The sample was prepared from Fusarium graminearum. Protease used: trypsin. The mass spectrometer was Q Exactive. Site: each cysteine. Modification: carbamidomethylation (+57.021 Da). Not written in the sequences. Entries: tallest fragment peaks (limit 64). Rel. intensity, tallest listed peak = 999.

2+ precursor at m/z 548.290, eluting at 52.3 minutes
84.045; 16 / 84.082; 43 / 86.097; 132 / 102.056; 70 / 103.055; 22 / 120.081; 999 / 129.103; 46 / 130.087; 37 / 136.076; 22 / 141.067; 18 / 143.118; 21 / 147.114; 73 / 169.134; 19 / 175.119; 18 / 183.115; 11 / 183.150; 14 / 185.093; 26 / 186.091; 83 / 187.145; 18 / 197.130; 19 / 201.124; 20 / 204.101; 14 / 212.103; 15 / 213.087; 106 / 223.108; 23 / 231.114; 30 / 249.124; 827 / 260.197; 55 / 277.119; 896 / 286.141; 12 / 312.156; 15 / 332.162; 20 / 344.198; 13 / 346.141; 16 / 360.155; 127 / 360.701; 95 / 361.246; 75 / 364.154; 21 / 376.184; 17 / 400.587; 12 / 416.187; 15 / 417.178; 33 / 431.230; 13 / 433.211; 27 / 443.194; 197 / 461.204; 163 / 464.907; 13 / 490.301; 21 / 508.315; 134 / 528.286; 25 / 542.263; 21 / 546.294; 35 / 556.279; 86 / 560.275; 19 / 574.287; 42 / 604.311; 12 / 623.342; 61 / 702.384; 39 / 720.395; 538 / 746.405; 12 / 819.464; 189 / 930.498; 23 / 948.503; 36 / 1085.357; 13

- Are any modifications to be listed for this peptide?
  None to report.

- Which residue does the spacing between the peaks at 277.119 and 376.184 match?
  The spacing of 99.065 matches valine (V), whose residue mass is 99.068.

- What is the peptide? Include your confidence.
  1. FEVPDFTIK - 0.99

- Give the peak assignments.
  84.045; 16 [Imm-E-H2O] / 84.082; 43 [Imm-K-NH3] / 86.097; 132 [Imm-L/I] / 102.056; 70 [Imm-E] / 103.055; 22 [?] / 120.081; 999 [Imm-F] / 129.103; 46 [y1-H2O+] / 130.087; 37 [y1-NH3+] / 136.076; 22 [?] / 141.067; 18 [?] / 143.118; 21 [?] / 147.114; 73 [y1+] / 169.134; 19 [int VP-CO] / 175.119; 18 [?] / 183.115; 11 [?] / 183.150; 14 [?] / 185.093; 26 [int PD-CO] / 186.091; 83 [?] / 187.145; 18 [?] / 197.130; 19 [int VP] / 201.124; 20 [?] / 204.101; 14 [?] / 212.103; 15 [?] / 213.087; 106 [int PD] / 223.108; 23 [?] / 231.114; 30 [?] / 249.124; 827 [a2+] / 260.197; 55 [y2+] / 277.119; 896 [b2+] / 286.141; 12 [?] / 312.156; 15 [int VPD] / 332.162; 20 [?] / 344.198; 13 [?] / 346.141; 16 [int DFT-H2O] / 360.155; 127 [int PDF] / 360.701; 95 [y6++] / 361.246; 75 [y3+] / 364.154; 21 [int DFT] / 376.184; 17 [b3+] / 400.587; 12 [?] / 416.187; 15 [?] / 417.178; 33 [?] / 431.230; 13 [?] / 433.211; 27 [?] / 443.194; 197 [?] / 461.204; 163 [int PDFT] / 464.907; 13 [?] / 490.301; 21 [y4-H2O+] / 508.315; 134 [y4+] / 528.286; 25 [?] / 542.263; 21 [?] / 546.294; 35 [?] / 556.279; 86 [?] / 560.275; 19 [?] / 574.287; 42 [int PDFTI] / 604.311; 12 [?] / 623.342; 61 [y5+] / 702.384; 39 [y6-H2O+] / 720.395; 538 [y6+] / 746.405; 12 [?] / 819.464; 189 [y7+] / 930.498; 23 [y8-H2O+] / 948.503; 36 [y8+] / 1085.357; 13 [?]

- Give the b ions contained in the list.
  b2 and b3.

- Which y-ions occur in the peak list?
  y1, y2, y3, y4, y5, y6, y7 and y8.